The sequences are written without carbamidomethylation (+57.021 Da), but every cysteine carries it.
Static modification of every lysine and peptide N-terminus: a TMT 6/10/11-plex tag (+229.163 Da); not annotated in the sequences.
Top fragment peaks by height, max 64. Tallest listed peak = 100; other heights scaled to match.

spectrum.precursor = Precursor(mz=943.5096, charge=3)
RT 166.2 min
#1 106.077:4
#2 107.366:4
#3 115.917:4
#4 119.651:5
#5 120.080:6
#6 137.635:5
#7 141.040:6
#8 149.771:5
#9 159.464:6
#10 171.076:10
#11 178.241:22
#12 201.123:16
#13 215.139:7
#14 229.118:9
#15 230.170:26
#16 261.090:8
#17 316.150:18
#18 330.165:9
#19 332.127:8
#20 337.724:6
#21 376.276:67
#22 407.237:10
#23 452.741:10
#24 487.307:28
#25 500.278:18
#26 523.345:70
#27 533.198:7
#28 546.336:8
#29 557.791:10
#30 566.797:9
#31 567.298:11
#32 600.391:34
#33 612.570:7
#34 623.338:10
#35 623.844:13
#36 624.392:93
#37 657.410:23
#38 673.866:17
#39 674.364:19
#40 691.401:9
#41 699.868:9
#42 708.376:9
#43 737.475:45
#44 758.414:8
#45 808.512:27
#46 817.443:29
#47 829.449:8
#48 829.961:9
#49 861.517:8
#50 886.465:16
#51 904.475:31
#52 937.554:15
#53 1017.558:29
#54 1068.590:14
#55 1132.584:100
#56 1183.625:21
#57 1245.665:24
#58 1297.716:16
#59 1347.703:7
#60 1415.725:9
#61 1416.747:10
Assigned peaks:
- 376.28: y1 +K
- 523.35: y2 +F
- 624.39: y3 +T
- 737.48: y4 +I
- 808.51: y5 +A
- 937.55: y6 +E
- 1068.59: y7 +M
- 1183.63: y8 +D
- 487.31: b3 +GSL
- 600.39: b4 +L
- 657.41: b5 +G
- 817.44: b6 +C
- 904.48: b7 +S
- 1017.56: b8 +I
- 1132.58: b9 +D
- 1245.67: b10 +I
- 886.47: b7-H2O
- 201.12: SL internal
- 215.14: IT internal
- 229.12: ID internal
- 261.09: ME internal
- 316.15: SID internal
- 330.17: DIT internal
- 332.13: MEA internal
- 120.08: imm F
- 230.17: intact tag
Proposed sequence: GSLLGCSIDITSVLDMEAITFK - 99%
Mods: only the fixed ones | Calculated mass: 2827.5117 Da | Error: -1.7 ppm | Share of listed intensity explained: 70% | Species: Felis catus | Measured neutral mass: 2827.507 Da

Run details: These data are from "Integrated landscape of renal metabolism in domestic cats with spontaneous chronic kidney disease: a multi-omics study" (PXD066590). Origin (species): Felis catus. Recorded for this sample: material: kidney medulla. The digest was prepared with trypsin. Spectra were acquired on Orbitrap Fusion Lumos.